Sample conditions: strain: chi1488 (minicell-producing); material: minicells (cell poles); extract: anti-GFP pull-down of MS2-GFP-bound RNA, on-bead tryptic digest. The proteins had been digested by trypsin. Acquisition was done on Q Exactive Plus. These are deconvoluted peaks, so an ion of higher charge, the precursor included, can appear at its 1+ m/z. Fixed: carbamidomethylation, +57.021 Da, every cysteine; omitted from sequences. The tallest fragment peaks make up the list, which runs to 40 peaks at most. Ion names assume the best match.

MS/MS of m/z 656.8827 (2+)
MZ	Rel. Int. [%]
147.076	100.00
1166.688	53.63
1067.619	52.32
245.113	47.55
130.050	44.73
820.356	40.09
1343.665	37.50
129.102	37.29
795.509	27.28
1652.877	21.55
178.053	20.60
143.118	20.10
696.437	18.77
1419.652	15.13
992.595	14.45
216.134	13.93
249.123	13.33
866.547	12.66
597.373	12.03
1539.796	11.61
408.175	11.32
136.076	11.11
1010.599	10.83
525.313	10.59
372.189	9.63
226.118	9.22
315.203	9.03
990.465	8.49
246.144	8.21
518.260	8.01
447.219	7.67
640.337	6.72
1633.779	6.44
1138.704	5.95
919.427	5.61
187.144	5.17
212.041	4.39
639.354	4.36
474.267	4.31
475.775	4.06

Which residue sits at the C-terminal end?
Glutamine, written Q.

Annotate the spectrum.
ion	m/z
y1 +Q	147.076
y2 +V	246.144
y5 +GSG	447.219
y6 +A	518.260
b7	597.373
b8 +V	696.437
b9 +V	795.509
b10 +A	866.547
b12 +GS	1010.599
b13 +G	1067.619
b14 +V	1166.688
y1-NH3	130.050
y4-H2O	372.189
b12-H2O	992.595
b13-H2O^2	525.313

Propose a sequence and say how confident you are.
KLGAAGVVVAGSGVQ
Probability correct: 99%

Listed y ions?
y1, y2, y5 and y6.

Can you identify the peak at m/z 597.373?
The ion b7 accounts for m/z 597.373: the first 7 residues (KLGAAGV), charge 1+.

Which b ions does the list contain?
b7, b8, b9, b10, b12, b13 and b14.